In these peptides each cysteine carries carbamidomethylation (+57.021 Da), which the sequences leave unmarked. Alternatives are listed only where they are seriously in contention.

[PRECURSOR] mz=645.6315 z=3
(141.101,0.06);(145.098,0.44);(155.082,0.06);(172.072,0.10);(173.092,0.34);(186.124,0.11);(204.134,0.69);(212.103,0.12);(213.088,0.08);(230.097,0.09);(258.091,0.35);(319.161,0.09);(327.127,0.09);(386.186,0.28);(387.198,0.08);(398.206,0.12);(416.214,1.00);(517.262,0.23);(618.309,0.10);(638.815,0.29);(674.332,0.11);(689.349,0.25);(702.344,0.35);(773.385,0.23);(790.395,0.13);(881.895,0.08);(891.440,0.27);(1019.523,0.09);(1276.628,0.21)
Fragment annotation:
| m/z | ion |
|---|---|
| 145.098 | a2 |
| 155.082 | b2-H2O |
| 172.072 | int. GN |
| 173.092 | b2 |
| 186.124 | y2-H2O |
| 204.134 | y2 |
| 212.103 | b3-H2O |
| 213.088 | int. PD |
| 230.097 | int. PC-CO |
| 258.091 | int. PC |
| 319.161 | y3 |
| 327.127 | b4-NH3 |
| 386.186 | int. PCK |
| 398.206 | y4-H2O |
| 416.214 | y4 |
| 517.262 | y5 |
| 618.309 | y6 |
| 638.815 | y12++ |
| 674.332 | y13++ |
| 689.349 | y7 |
| 790.395 | y8 |
| 881.895 | y17++ |
| 891.440 | y9 |
| 1019.523 | y10 |
| 1276.628 | y12 |
Peptide candidates:
- ATGNEDAPCKTTATTPDGK: confident
Chemical formula: C77H127N23O33S; Monoisotopic mass: 1933.8687 Da; Explained intensity: 89%; Backbone bonds with an ion: 12 of 18; Protein: Uncharacterized protein (DPMN_118122, A0A9D4JN80); Taxon: Dreissena polymorpha; Measured neutral mass: 1933.873 Da; Stretches of unproven order: A1-T2, G3-D6, P8-C9, G18-K19

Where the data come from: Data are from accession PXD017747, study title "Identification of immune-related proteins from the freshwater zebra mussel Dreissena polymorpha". The material is from Dreissena polymorpha. Cleaved with trypsin. Instrument: Q Exactive HF.